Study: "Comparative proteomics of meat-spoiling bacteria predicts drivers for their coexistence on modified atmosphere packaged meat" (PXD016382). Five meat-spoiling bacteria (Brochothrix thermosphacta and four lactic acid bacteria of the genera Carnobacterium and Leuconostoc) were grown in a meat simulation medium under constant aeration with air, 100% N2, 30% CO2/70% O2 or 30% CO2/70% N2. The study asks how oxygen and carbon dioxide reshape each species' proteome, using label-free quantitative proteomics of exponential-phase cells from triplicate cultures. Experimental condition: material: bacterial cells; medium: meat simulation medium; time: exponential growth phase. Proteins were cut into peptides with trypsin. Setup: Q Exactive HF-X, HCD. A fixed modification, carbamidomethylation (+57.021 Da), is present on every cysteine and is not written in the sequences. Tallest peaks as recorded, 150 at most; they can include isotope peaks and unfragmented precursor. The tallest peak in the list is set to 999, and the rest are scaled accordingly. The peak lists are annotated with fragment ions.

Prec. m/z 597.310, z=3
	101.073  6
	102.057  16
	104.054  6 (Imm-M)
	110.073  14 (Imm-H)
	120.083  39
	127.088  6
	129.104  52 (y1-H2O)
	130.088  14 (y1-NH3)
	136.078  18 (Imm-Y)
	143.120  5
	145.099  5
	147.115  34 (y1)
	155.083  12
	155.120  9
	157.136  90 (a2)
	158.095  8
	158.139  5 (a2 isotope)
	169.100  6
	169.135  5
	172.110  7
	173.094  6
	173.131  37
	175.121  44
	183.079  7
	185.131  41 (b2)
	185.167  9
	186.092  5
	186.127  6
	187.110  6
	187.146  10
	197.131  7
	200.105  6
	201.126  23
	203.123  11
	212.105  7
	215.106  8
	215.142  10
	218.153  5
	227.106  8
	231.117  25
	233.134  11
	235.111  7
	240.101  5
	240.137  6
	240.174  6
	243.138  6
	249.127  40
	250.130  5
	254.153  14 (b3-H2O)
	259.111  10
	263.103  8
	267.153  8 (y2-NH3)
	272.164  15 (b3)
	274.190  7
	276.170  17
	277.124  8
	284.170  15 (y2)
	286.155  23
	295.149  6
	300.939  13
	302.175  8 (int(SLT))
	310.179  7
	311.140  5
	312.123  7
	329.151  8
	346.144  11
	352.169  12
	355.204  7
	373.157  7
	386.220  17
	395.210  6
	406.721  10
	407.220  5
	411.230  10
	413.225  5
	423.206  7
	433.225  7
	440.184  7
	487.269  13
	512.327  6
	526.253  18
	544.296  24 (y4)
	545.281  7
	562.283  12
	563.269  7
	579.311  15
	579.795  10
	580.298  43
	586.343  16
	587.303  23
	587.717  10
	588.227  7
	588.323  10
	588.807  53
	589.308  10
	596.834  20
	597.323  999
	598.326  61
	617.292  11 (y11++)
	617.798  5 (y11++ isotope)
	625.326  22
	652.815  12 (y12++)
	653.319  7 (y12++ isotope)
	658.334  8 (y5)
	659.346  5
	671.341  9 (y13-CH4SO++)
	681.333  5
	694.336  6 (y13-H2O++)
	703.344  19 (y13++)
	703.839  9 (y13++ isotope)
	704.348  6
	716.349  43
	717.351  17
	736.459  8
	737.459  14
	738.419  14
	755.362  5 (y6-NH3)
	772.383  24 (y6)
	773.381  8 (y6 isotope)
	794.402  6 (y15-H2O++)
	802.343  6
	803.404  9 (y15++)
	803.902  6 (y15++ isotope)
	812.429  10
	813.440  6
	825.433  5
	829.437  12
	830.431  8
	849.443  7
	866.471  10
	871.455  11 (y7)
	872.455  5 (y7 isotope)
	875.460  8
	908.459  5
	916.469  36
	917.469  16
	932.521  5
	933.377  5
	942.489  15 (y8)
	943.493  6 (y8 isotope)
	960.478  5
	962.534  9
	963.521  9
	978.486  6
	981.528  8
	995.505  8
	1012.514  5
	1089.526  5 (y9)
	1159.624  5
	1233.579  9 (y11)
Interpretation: ALSLTAGSM(+15.99)AVNNPYHK (prob. 99%)
PTMs: oxidation on M9; Elemental formula: C77H124N22O25S; Calculated mass: 1788.8829 Da; Share of listed intensity explained: 19%; Cleavages seen: 13 of 16; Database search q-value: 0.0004; Protein: Beta-ketoacyl-[acyl-carrier-protein] synthase III (fabH, A0AAW9JUG5); Residues: 186-202; Residues whose order the peaks leave open: A1-L2, G7-S8, P14-Y15